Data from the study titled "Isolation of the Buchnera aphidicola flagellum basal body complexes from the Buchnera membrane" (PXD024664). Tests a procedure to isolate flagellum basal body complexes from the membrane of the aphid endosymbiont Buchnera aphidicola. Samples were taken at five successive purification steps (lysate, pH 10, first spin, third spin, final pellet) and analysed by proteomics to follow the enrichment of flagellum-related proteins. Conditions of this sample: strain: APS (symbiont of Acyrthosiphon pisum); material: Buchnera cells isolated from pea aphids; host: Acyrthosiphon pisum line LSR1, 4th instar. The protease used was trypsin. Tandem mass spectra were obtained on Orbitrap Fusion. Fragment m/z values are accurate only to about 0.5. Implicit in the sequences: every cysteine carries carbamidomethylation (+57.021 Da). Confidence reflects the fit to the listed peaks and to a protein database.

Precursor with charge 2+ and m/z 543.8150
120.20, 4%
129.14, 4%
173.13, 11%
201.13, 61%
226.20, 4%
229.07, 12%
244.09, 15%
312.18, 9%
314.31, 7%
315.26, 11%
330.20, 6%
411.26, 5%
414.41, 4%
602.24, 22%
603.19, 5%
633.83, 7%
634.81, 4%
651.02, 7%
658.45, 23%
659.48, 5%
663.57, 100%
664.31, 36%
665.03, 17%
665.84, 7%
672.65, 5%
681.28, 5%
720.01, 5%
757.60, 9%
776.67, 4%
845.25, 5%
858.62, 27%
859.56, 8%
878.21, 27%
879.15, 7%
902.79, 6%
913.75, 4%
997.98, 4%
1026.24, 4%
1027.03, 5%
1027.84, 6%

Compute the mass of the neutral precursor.
1085.615 Da, calculated as (m/z − 1.00728) × 2.

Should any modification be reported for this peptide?
No modification to report.

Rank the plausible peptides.
1) DITVIMVAPK (prob. 0.99)

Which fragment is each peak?
129.14 is y1-H2O; 201.13 is a2; 226.20 is y2-H2O; 229.07 is b2; 244.09 is y2; 312.18 is b3-H2O; 315.26 is y3; 330.20 is b3; 411.26 is b4-H2O; 414.41 is y4; 658.45 is y6; 659.48 is y6+i; 757.60 is y7; 858.62 is y8; 859.56 is y8+i

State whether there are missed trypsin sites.
It has none.